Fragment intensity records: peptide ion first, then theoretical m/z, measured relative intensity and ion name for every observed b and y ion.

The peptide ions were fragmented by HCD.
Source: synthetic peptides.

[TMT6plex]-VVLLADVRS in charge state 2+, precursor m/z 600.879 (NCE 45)
ion 262.151: 350 <y2>; ion 329.239: 999 <b1>;
ion 361.219: 689 <y3>; ion 428.307: 859 <b2>;
ion 476.246: 50 <y4>; ion 541.391: 959 <b3>;
ion 547.283: 70 <y5>; ion 654.475: 420 <b4>;
ion 660.367: 80 <y6>; ion 725.512: 90 <b5>;
ion 773.452: 250 <y7>; ion 840.539: 180 <b6>;
ion 872.520: 250 <y8>

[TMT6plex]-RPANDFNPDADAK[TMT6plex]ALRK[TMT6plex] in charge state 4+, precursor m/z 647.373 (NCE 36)
ion 193.639: 22 <b1^2>; ion 323.234: 11 <y3^2>;
ion 334.706: 34 <b4^2>; ion 376.276: 225 <y1>;
ion 382.269: 225 <y6^3>; ion 386.271: 123 <b1>;
ion 392.219: 999 <b5^2>; ion 444.291: 247 <y8^3>;
ion 465.753: 101 <b6^2>; ion 514.984: 292 <y10^3>;
ion 522.775: 382 <b7^2>; ion 552.998: 79 <y11^3>;
ion 571.301: 34 <b8^2>; ion 572.900: 471 <y6^2>;
ion 602.021: 56 <y12^3>; ion 628.815: 168 <b9^2>;
ion 630.414: 45 <y7^2>; ion 648.011: 539 <b14^3>;
ion 665.932: 314 <y8^2>; ion 668.404: 22 <b4>;
ion 721.847: 135 <b11^2>; ion 723.446: 90 <y9^2>;
ion 734.407: 67 <y16^3>; ion 737.739: 34 <b16^3>;
ion 771.972: 550 <y10^2>; ion 783.431: 112 <b5>;
ion 828.994: 90 <y11^2>; ion 902.528: 146 <y12^2>;
ion 930.500: 34 <b6>; ion 1044.542: 56 <b7>;
ion 1256.622: 22 <b9>; ion 1442.686: 11 <b11>

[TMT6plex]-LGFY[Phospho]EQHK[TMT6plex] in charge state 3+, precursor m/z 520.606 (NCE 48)
ion 257.171: 250 <y2^2>; ion 343.254: 280 <b1>;
ion 376.276: 999 <y1>; ion 400.276: 569 <b2>;
ion 507.236: 10 <y5^2>; ion 513.335: 290 <y2>;
ion 547.344: 629 <b3>; ion 641.393: 30 <y3>;
ion 770.436: 10 <y4>; ion 790.374: 140 <b4>;
ion 919.416: 60 <b5>; ion 1047.475: 10 <b6>

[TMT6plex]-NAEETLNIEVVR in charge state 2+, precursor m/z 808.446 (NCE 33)
ion 175.119: 999 <y1>; ion 274.187: 60 <y2>;
ion 344.213: 430 <b1>; ion 373.256: 240 <y3>;
ion 415.250: 210 <b2>; ion 544.293: 290 <b3>;
ion 673.335: 270 <b4>; ion 729.425: 60 <y6>;
ion 774.383: 260 <b5>; ion 842.509: 80 <y7>;
ion 887.467: 260 <b6>; ion 943.557: 230 <y8>;
ion 1001.510: 300 <b7>; ion 1072.600: 200 <y9>;
ion 1114.594: 140 <b8>; ion 1201.642: 90 <y10>;
ion 1243.637: 170 <b9>; ion 1272.679: 170 <y11>;
ion 1441.774: 100 <b11>

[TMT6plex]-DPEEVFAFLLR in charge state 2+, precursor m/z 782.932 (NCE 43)
ion 175.119: 619 <y1>; ion 288.203: 70 <y2>;
ion 345.197: 999 <b1>; ion 401.287: 50 <y3>;
ion 442.250: 30 <b2>; ion 548.355: 30 <y4>;
ion 571.292: 80 <b3>; ion 619.393: 40 <y5>;
ion 700.335: 240 <b4>; ion 766.461: 30 <y6>;
ion 799.404: 180 <b5>; ion 865.529: 40 <y7>;
ion 946.472: 60 <b6>; ion 994.572: 20 <y8>;
ion 1017.509: 50 <b7>; ion 1164.578: 10 <b8>;
ion 1220.667: 80 <y10>

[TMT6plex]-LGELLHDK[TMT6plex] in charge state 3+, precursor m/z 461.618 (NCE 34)
ion 314.684: 939 <y3^2>; ion 343.254: 50 <b1>;
ion 371.226: 80 <y4^2>; ion 376.276: 380 <y1>;
ion 400.276: 50 <b2>; ion 427.768: 30 <y5^2>;
ion 446.776: 50 <b6^2>; ion 491.303: 999 <y2>;
ion 504.290: 50 <b7^2>; ion 520.801: 20 <y7^2>;
ion 529.318: 809 <b3>; ion 628.362: 450 <y3>;
ion 642.402: 869 <b4>; ion 741.446: 50 <y4>;
ion 755.486: 509 <b5>

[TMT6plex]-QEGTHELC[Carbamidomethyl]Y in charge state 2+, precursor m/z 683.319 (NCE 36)
ion 182.081: 30 <y1>; ion 342.112: 210 <y2>;
ion 358.229: 80 <b1>; ion 391.703: 759 <b5^2>;
ion 455.196: 10 <y3>; ion 456.225: 999 <b6^2>;
ion 487.271: 140 <b2>; ion 512.767: 170 <b7^2>;
ion 544.293: 150 <b3>; ion 592.782: 40 <b8^2>;
ion 645.341: 859 <b4>; ion 782.399: 260 <b5>;
ion 911.442: 250 <b6>; ion 1024.526: 50 <b7>